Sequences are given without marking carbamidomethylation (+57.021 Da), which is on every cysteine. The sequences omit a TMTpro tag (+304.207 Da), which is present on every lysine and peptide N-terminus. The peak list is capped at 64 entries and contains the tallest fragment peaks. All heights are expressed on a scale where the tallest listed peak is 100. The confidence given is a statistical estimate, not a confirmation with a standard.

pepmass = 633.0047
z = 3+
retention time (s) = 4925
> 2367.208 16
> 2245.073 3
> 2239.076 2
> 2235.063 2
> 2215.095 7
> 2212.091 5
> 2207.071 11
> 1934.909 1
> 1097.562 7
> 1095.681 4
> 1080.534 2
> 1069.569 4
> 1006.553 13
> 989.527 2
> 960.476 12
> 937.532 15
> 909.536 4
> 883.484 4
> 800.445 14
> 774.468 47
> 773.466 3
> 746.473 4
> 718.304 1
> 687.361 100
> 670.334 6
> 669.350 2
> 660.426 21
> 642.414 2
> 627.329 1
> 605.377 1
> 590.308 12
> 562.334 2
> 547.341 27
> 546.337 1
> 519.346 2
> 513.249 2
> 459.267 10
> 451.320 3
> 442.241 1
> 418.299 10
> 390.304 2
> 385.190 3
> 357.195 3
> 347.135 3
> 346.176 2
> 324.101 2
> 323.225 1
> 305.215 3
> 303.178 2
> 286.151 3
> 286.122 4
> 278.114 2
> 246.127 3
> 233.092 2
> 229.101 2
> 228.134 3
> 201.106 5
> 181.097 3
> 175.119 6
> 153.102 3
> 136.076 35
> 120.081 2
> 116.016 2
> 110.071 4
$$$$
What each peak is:
| m/z | ion |
|---|---|
| 175.119 | y1 +R |
| 303.178 | y2 +Q |
| 459.267 | y4 +GV |
| 590.308 | y5 +M |
| 687.361 | y6 +P |
| 800.445 | y7 +I |
| 960.476 | y8 +C |
| 418.299 | b1 +L |
| 547.341 | b2 +E |
| 660.426 | b3 +L |
| 774.468 | b4 +N |
| 937.532 | b5 +Y |
| 1097.562 | b6 +C |
| 286.151 | y2-17 |
| 442.241 | y4-17 |
| 670.334 | y6-17 |
| 642.414 | b3-18 |
| 1080.534 | b6-17 |
| 390.304 | a1 |
| 519.346 | a2 |
| 746.473 | a4 |
| 909.536 | a5 |
| 1069.569 | a6 |
| 627.329 | p-17^3 |
| 201.106 | internal PM-28 |
| 228.134 | internal LN |
| 229.101 | internal PM |
| 278.114 | internal NY |
| 286.122 | internal PMG |
| 324.101 | internal YC |
| 385.190 | internal PMGV |
| 513.249 | internal PMGVQ |
| 136.076 | Imm-Y |
| 305.215 | cleaved tag |
Possible identities:
1) LELNYCIPMGVQR, probability 0.99
Modifications: only the fixed ones | Formula: C77[13C]7H138N20[15N]2O23S2 | Calculated monoisotopic mass: 1895.9922 Da | Explained intensity: 77% | Protein: Sorting and assembly machinery component 50 homolog (Samm50, Q6AXV4) | Protein's organism: Rattus norvegicus | Neutral mass: 1895.992 Da | Order not fixed by the main ion series: G10-V11

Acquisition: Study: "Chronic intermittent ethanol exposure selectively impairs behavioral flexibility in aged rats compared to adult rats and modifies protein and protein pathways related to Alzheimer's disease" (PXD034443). The specimen is from Rattus norvegicus. The sample: material: hippocampus; time: aged (70 weeks old at start); tmt mix: ethanol gavage and water gavage rats; fraction: 9. Proteolysis: trypsin. Run on Q Exactive HF.